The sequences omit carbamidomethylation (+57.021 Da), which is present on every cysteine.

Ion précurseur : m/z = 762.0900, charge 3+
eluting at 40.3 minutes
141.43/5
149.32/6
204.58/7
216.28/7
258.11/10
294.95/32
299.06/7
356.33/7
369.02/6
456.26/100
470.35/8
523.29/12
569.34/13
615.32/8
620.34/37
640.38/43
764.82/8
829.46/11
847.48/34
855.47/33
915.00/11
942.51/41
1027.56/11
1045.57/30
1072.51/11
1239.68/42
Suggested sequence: GPPRPGALTPTPSLSSQALPSPR, strong
Mods: none
Molecular formula: C100H166N30O31
Calculated mass: 2283.2335 Da
Share of listed intensity explained: 77%
Bonds covered: 7 of 22
Organism: Homo sapiens
Annotation:
y4 456.26
y6 640.38
y12 1239.68
y9 942.51
y12^2 620.34
b9 847.48
y8 855.47
b11 1045.57
y5 569.34
b11^2 523.29
b19^2 915.00
b11-H2O 1027.56
b9-H2O 829.46

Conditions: Biological source: Homo sapiens. Fragmentation | HCD.